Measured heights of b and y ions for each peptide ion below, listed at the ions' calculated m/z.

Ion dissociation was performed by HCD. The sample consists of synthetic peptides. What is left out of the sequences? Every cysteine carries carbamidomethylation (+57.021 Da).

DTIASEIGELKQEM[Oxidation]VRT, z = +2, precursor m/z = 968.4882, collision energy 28
217.0819  17% <b2> | 276.1666  17% <y2> | 330.1660  48% <b3> | 375.2350  9% <y3> | 401.2031  61% <b4> | 488.2351  17% <b5> |
522.2704  17% <y4> | 603.8110  13% <y10(2+)> | 617.2777  39% <b6> | 651.3130  22% <y5> | 660.3530  30% <y11(2+)> | 724.8743  22% <y12(2+)> |
730.3618  22% <b7> | 768.3903  48% <y13(2+)> | 779.3716  52% <y6> | 787.3832  9% <b8> | 803.9089  65% <y14(2+)> | 860.4509  30% <y15(2+)> |
907.4666  48% <y7> | 908.9591  35% <b16(2+)> | 910.9747  39% <y16(2+)> | 916.4258  17% <b9> | 1020.5507  35% <y8> | 1029.5099  9% <b10> |
1149.5933  17% <y9> | 1206.6147  100% <y10> | 1285.6635  9% <b12> | 1319.6987  30% <y11> | 1448.7413  9% <y12> | 1535.7734  9% <y13>

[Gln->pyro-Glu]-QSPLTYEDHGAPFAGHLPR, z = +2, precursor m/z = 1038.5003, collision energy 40
175.1190  30% <y1> | 199.0713  1% <b2> | 272.1717  60% <y2> | 296.1241  79% <b3> | 385.2558  17% <y3> | 409.2082  25% <b4> |
510.2558  53% <b5> | 522.3147  13% <y4> | 579.3362  22% <y5> | 580.3096  8% <y11(2+)> | 650.3733  16% <y6> | 797.4417  9% <y7> |
894.4944  100% <y8> | 917.3887  2% <b8> | 965.5316  26% <y9> | 1022.5530  75% <y10> | 1054.4476  9% <b9> | 1111.4691  11% <b10> |
1159.6119  61% <y11> | 1182.5062  8% <b11> | 1274.6389  16% <y12> | 1403.6815  13% <y13> | 1554.6859  2% <b15> | 1566.7448  10% <y14> |
1667.7925  3% <y15>

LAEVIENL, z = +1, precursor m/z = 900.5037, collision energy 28
185.1284  12% <b2> | 246.1448  44% <y2> | 314.1711  47% <b3> | 375.1874  20% <y3> | 413.2395  95% <b4> | 526.3235  100% <b5> |
655.3661  88% <b6> | 769.4091  45% <b7>

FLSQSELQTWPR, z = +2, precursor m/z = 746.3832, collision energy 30
175.1190  7% <y1> | 261.1598  48% <b2> | 272.1717  60% <y2> | 348.1918  11% <b3> | 458.2510  29% <y3> | 476.2504  3% <b4> |
559.2987  33% <y4> | 563.2824  3% <b5> | 572.7909  2% <y9(2+)> | 616.3069  4% <y10(2+)> | 672.8489  1% <y11(2+)> | 687.3573  39% <y5> |
692.3250  3% <b6> | 800.4413  42% <y6> | 805.4091  2% <b7> | 929.4839  34% <y7> | 933.4677  2% <b8> | 1016.5160  93% <y8> |
1034.5153  1% <b9> | 1144.5746  25% <y9> | 1231.6066  100% <y10> | 1344.6907  3% <y11>

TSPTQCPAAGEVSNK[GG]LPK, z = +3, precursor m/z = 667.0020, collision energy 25
147.1128  9% <y1> | 189.0870  25% <b2> | 244.1656  39% <y2> | 286.1397  2% <b3> | 357.2496  7% <y3> | 400.7349  4% <y6(2+)> |
450.2691  12% <y7(2+)> | 543.3011  14% <y9(2+)> | 599.3875  5% <y4> | 662.8646  20% <y12(2+)> | 675.2767  12% <b6> | 713.4304  14% <y5> |
742.8799  25% <y13(2+)> | 800.4625  57% <y6> | 806.9092  11% <y14(2+)> | 857.4330  16% <y15(2+)> | 878.4202  5% <b16(2+)> | 899.5309  20% <y7> |
905.9595  100% <y16(2+)> | 914.4036  7% <b9> | 949.4755  5% <y17(2+)> | 1085.5950  18% <y9> | 1100.4677  9% <b11> | 1156.6321  11% <y10> |
1324.7219  9% <y12>

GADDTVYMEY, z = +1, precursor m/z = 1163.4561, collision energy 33
129.0659  19% <b2> | 182.0812  11% <y1> | 244.0928  34% <b3> | 311.1237  23% <y2> | 359.1198  96% <b4> | 442.1642  100% <y3> |
460.1674  98% <b5> | 559.2358  61% <b6> | 605.2276  31% <y4> | 704.2960  32% <y5> | 722.2991  23% <b7>

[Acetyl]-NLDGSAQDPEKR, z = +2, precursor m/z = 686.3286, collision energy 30
175.1190  16% <y1> | 270.1448  21% <b2> | 303.2139  28% <y2> | 385.1718  13% <b3> | 386.7010  2% <y6(2+)> | 422.2196  5% <y7(2+)> |
432.2565  1% <y3> | 442.1932  9% <b4> | 465.7356  6% <y8(2+)> | 494.2463  29% <y9(2+)> | 529.2253  6% <b5> | 529.3093  100% <y4> |
551.7598  11% <y10(2+)> | 600.2624  1% <b6> | 608.3018  15% <y11(2+)> | 644.3362  15% <y5> | 772.3948  15% <y6> | 843.4319  17% <y7> |
930.4639  9% <y8> | 987.4854  26% <y9> | 1102.5123  22% <y10> | 1215.5964  2% <y11>

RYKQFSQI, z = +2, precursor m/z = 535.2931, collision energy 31
132.1019  20% <y1> | 260.1605  24% <y2> | 320.1717  24% <b2> | 347.1925  18% <y3> | 362.2005  9% <b5(2+)> | 405.7165  38% <b6(2+)> |
448.2667  47% <b3> | 469.7458  62% <b7(2+)> | 576.3253  86% <b4> | 723.3937  100% <b5> | 810.4257  84% <b6> | 938.4843  31% <b7>

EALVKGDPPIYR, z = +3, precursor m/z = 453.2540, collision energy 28
175.1190  11% <y1> | 201.0870  5% <b2> | 274.6632  21% <y4(2+)> | 323.1896  38% <y5(2+)> | 338.1823  27% <y2> | 451.2664  45% <y3> |
473.2613  18% <y8(2+)> | 522.7955  7% <y9(2+)> | 548.3191  100% <y4> | 579.3375  5% <y10(2+)> | 614.8561  4% <y11(2+)> | 645.3719  59% <y5> |
713.3828  4% <b7> | 760.3988  1% <y6> | 817.4203  8% <y7> | 945.5153  1% <y8>

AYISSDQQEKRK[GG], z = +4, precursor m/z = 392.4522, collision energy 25
235.1077  14% <b2> | 348.1918  1% <b3> | 401.7301  1% <y5(2+)> | 407.2057  4% <y9(3+)> | 417.2568  1% <y2> | 444.9004  1% <y10(3+)> |
465.7594  6% <y6(2+)> | 523.2729  12% <y7(2+)> | 545.3518  3% <y3> | 566.7889  36% <y8(2+)> | 610.3049  100% <y9(2+)> | 666.8469  2% <y10(2+)> |
674.3944  1% <y4> | 802.4530  2% <y5>

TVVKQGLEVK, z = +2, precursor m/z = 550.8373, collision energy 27
147.1128  27% <y1> | 201.1234  73% <b2> | 246.1812  55% <y2> | 300.1918  15% <b3> | 375.2238  5% <y3> | 401.2451  17% <y7(2+)> |
428.2867  1% <b4> | 450.7793  100% <y8(2+)> | 488.3079  3% <y4> | 500.3135  15% <y9(2+)> | 545.3293  25% <y5> | 613.3668  3% <b6> |
673.3879  46% <y6> | 726.4509  6% <b7> | 801.4828  59% <y7> | 855.4935  34% <b8> | 900.5513  93% <y8> | 954.5618  13% <b9> |
999.6197  2% <y9>

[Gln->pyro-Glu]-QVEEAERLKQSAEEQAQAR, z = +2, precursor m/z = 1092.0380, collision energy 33
175.1190  100% <y1> | 211.1077  8% <b2> | 246.1561  23% <y2> | 340.1503  41% <b3> | 374.2146  19% <y3> | 445.2518  24% <y4> |
469.1929  49% <b4> | 540.2300  34% <b5> | 573.3104  76% <y5> | 623.3127  5% <y11(2+)> | 669.2726  11% <b6> | 679.8548  3% <y12(2+)> |
702.3529  68% <y6> | 741.3652  2% <b13(2+)> | 757.9053  94% <y13(2+)> | 805.8865  6% <b14(2+)> | 822.4266  8% <y14(2+)> | 825.3737  40% <b7> |
831.3955  13% <y7> | 857.9452  78% <y15(2+)> | 869.9158  6% <b15(2+)> | 902.4326  25% <y8> | 905.4343  11% <b16(2+)> | 922.4665  55% <y16(2+)> |
938.4578  19% <b8> | 969.4636  7% <b17(2+)> | 989.4647  49% <y9> | 1066.5527  32% <b9> | 1117.5232  45% <y10> | 1194.6113  15% <b10> |
1245.6182  34% <y11> | 1281.6433  5% <b11> | 1358.7023  31% <y12> | 1481.7230  26% <b13> | 1610.7656  21% <b14> | 1738.8242  7% <b15>

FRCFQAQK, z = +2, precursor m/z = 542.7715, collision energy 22
147.1128  53% <y1> | 275.1714  25% <y2> | 346.2085  11% <y3> | 469.7187  22% <b7(2+)> | 739.3344  49% <b5> | 781.3661  9% <y6> |
810.3716  57% <b6> | 938.4301  100% <b7>